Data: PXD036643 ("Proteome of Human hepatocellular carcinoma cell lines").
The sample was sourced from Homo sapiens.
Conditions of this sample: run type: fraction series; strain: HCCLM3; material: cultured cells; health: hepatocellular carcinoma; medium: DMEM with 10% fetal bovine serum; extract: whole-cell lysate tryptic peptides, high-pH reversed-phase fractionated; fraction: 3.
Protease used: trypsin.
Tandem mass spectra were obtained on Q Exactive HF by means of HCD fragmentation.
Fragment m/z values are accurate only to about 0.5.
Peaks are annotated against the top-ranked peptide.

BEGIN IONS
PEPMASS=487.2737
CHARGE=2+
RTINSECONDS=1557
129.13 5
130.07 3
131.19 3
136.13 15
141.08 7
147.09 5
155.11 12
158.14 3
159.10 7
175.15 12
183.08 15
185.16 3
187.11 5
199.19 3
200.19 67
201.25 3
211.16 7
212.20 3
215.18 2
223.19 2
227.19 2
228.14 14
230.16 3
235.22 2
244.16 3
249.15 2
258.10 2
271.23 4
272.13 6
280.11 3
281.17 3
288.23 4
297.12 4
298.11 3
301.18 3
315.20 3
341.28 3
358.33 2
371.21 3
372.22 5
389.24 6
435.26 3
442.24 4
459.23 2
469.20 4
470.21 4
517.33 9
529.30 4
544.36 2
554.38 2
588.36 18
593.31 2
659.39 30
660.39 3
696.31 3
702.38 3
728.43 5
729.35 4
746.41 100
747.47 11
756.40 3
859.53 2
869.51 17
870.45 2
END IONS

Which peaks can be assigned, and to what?
y1+ +R at 175.15, y2+ +L at 288.23, y3+ +T at 389.24, y4+ +Q at 517.33, y5+ +A at 588.36, y6+ +A at 659.39, y7+ +S at 746.41, y8+ +L at 859.53, b2+ +NL at 228.14, b3+ +S at 315.20, y1-NH3+ at 158.14, y2-NH3+ at 271.23, y3-H2O+ at 371.21, y3-NH3+ at 372.22, y7-H2O+ at 728.43, b2-NH3+ at 211.16, b3-H2O+ at 297.12, a2+ at 200.19, y6+ isotope at 660.39, y7+ isotope at 747.47

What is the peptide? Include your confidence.
NLSAAQTLR, 0.99